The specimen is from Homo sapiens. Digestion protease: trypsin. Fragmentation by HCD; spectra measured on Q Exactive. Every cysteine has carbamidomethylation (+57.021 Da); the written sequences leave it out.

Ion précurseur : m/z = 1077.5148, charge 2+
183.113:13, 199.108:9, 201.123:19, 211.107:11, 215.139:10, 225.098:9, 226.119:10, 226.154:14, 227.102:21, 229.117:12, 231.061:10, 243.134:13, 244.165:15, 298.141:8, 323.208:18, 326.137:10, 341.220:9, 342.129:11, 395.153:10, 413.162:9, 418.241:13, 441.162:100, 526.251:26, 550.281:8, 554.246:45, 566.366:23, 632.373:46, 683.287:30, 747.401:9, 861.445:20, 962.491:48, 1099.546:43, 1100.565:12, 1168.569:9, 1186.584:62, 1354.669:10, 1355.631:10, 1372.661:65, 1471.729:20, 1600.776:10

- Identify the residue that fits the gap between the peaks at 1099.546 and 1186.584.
  Subtraction gives 87.038, which matches the residue mass of serine (S) (87.032).

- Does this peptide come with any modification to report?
  Yes. To report: cyclisation to pyroglutamate on the N-terminus.

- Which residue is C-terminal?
  Arginine [R].

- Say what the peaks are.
  418.241 = y4; 632.373 = y6 +TI; 747.401 = y7 +D; 861.445 = y8 +N; 962.491 = y9 +T; 1099.546 = y10 +H; 550.281 = y10²⁺; 1186.584 = y11 +S; 1372.661 = y12 +W; 1471.729 = y13 +V; 1600.776 = y14 +E; 211.107 = b2 +[Gln->pyro-Glu]-QV; 326.137 = b3 +D; 441.162 = b4 +D; 554.246 = b5 +L; 683.287 = b6 +E; 1168.569 = y11-H2O; 1355.631 = y12-NH3; 183.113 = a2; 298.141 = a3; 526.251 = a5; 201.123 = int. DL-CO; 215.139 = int. TI; 225.098 = int. SH; 229.117 = int. DL; 231.061 = int. DD; 243.134 = int. LE

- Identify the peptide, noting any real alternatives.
  [Gln->pyro-Glu]-QVDDLEVWSHTNDTIGSVR
Match confidence: very strong, 99%

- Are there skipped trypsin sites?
  Missed sites: 0.

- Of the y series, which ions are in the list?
  y4, y6, y7, y8, y9, y10, y11, y12, y13 and y14.